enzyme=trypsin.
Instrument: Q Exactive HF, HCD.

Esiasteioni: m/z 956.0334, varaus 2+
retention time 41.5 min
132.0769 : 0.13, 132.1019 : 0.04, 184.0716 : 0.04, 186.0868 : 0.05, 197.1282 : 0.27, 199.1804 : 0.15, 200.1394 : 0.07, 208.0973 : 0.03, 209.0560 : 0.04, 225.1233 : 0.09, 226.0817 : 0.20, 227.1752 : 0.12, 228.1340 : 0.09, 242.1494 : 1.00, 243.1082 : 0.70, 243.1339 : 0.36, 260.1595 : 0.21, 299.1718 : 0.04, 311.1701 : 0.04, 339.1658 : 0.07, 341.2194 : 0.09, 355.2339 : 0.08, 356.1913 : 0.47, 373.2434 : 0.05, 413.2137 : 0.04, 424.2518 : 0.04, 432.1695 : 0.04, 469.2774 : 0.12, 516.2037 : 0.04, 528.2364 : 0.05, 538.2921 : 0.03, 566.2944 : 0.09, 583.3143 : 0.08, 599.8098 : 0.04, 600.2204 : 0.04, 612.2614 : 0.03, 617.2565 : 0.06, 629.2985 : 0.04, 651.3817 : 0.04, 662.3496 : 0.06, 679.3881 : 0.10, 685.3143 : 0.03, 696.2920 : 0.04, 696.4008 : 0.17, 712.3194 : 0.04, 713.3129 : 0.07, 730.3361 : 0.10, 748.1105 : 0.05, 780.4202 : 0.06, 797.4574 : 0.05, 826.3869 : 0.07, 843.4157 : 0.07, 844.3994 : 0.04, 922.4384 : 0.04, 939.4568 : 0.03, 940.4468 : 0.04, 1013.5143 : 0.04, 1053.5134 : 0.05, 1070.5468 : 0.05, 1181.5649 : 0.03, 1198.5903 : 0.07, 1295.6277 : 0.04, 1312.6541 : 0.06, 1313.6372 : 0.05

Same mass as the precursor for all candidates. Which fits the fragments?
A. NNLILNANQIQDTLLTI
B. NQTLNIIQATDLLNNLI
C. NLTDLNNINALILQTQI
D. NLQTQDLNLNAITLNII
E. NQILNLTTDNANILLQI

E (NQILNLTTDNANILLQI). The counts of b and y ions that match are 1 for A, 3 for B, 3 for C, 3 for D and 12 for E.

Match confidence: confident
Ions assigned:
y1	132.1019
int. NA	186.0868
int. IL-CO	199.1804
int. LN-CO	200.1394
b2-NH3	226.0817
int. IL	227.1752
int. LN	228.1340
y2-H2O	242.1494
b2	243.1082
y2-NH3	243.1339
y2	260.1595
int. ANI	299.1718
b3-NH3	339.1658
int. ILN	341.2194
y3-H2O	355.2339
b3	356.1913
y3	373.2434
int. NANI	413.2137
int. TTDN	432.1695
b4	469.2774
b5-NH3	566.2944
b5	583.3143
b6-NH3	679.3881
b6	696.4008
b7-NH3	780.4202
b7	797.4574
b9	1013.5143
b11-NH3	1181.5649
b11	1198.5903
b12-NH3	1295.6277
b12	1312.6541